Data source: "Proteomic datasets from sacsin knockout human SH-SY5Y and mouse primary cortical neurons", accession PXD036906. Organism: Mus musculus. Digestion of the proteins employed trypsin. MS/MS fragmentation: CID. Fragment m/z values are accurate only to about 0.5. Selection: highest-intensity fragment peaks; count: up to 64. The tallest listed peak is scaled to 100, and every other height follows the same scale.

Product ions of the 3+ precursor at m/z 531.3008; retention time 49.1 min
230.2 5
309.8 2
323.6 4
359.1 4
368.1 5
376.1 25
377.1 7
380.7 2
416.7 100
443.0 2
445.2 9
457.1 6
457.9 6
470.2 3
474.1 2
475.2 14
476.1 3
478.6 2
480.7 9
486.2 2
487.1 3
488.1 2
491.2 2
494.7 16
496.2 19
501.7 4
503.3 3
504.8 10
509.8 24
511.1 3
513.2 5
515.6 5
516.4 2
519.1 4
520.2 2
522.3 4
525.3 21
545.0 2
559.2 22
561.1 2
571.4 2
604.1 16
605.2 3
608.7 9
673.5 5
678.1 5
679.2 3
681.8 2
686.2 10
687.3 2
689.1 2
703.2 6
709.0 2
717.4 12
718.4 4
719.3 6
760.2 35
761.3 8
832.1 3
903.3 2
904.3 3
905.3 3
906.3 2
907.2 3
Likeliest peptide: (+229.16)-RMEADGVEVK(+229.16) (99%)
Molecular formula: C62[13C]8H120N16[15N]2O21S | Calculated mass: 1590.8805 Da | Precursor error: +0.0 ppm | Intensity explained: 64% | Protein's organism: Mus musculus | Measured neutral mass: 1590.881 Da | Residues the ladder does not order: R1-A4
Assignments:
230.2 5 none
309.8 2 none
323.6 4 none
359.1 4 none
368.1 5 none
376.1 25 y(1)
377.1 7 y(1) M+1
380.7 2 y(5)^2
416.7 100 b(5)^2
443.0 2 none
445.2 9 b(6)^2
457.1 6 none
457.9 6 none
470.2 3 none
474.1 2 none
475.2 14 y(2)
476.1 3 y(2) M+1
478.6 2 none
480.7 9 none
486.2 2 none
487.1 3 none
488.1 2 none
491.2 2 none
494.7 16 b(7)^2
496.2 19 none
501.7 4 none
503.3 3 none
504.8 10 none
509.8 24 none
511.1 3 none
513.2 5 none
515.6 5 none
516.4 2 none
519.1 4 none
520.2 2 none
522.3 4 none
525.3 21 precursor-H2O^3
545.0 2 none
559.2 22 b(8)^2
561.1 2 none
571.4 2 none
604.1 16 y(3)
605.2 3 y(3) M+1
608.7 9 b(9)^2
673.5 5 none
678.1 5 none
679.2 3 none
681.8 2 none
686.2 10 y(4)-NH3
687.3 2 y(4)-NH3 M+1
689.1 2 none
703.2 6 y(4)
709.0 2 none
717.4 12 b(4)
718.4 4 b(4) M+1
719.3 6 none
760.2 35 y(5)
761.3 8 y(5) M+1
832.1 3 b(5)
903.3 2 none
904.3 3 none
905.3 3 none
906.3 2 none
907.2 3 none